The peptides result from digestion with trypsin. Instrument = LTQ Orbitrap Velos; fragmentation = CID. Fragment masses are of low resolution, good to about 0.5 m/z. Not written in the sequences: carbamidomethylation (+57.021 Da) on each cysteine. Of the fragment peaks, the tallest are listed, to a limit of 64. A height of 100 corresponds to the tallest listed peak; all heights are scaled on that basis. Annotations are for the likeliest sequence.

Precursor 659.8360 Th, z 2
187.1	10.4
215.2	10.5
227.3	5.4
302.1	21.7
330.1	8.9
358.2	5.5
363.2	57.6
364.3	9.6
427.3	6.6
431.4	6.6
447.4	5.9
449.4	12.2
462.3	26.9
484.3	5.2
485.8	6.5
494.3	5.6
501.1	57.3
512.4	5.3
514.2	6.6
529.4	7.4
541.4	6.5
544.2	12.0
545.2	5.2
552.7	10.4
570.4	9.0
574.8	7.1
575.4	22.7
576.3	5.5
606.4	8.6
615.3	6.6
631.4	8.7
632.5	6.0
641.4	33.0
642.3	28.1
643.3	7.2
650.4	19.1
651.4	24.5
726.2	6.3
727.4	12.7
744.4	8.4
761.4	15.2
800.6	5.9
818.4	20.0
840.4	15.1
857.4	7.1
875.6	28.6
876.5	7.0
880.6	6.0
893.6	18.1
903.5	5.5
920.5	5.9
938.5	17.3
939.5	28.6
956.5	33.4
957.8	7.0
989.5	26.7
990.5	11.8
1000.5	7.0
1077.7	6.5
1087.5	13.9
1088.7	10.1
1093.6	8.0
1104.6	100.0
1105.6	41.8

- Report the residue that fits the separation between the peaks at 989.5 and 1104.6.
  Peak-to-peak difference 115.1; matches aspartate (D), residue mass 115.0.

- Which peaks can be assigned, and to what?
  363.2 y3 +SEK, 462.3 y4 +V, 575.4 y5 +L, 761.4 y6 +W, 818.4 y7 +G, 875.6 y8 +G, 989.5 y9 +N, 1104.6 y10 +D, 552.7 y10^2, 215.2 b2 +TL, 330.1 b3 +D, 501.1 b5 +NG, 744.4 b7 +GW, 857.4 b8 +L, 956.5 b9 +V, 800.6 y7-H2O, 1087.5 y10-NH3, 427.3 b4-NH3, 484.3 b5-NH3, 726.2 b7-H2O, 727.4 b7-NH3, 840.4 b8-NH3, 938.5 b9-H2O, 939.5 b9-NH3, 187.1 a2, 302.1 a3, 364.3 y3 13C, 576.3 y5 13C, 876.5 y8 13C, 990.5 y9 13C, 1088.7 y10-NH3 13C, 1105.6 y10 13C

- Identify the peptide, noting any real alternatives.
  TLDNGGWLVSEK (0.99)

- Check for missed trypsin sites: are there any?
  No site was missed.